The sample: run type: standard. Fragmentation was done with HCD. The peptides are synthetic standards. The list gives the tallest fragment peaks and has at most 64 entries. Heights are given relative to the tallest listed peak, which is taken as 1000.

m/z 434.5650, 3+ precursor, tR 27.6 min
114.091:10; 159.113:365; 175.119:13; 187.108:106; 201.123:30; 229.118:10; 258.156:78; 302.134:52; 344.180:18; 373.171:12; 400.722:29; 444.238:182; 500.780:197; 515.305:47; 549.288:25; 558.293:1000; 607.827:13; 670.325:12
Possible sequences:
#1 SVDISLGDSPRR (0.99)
Modifications: none | Molecular formula: C53H92N18O20 | Theoretical neutral mass: 1300.6735 Da | Error: -0.3 ppm | Backbone bonds with an ion: 8 of 11
Labelled peaks: y1 +R = 175.119, y4 +SPR = 515.305, y4²⁺ = 258.156, y6²⁺ +GD = 344.180, y7²⁺ +L = 400.722, y8²⁺ +S = 444.238, y9²⁺ +I = 500.780, y10²⁺ +D = 558.293, y11²⁺ +V = 607.827, b2 +SV = 187.108, b3 +D = 302.134, y6-NH3 = 670.325, y10-H2O²⁺ = 549.288, a2 = 159.113, internal IS = 201.123, internal DI = 229.118, internal SLGD = 373.171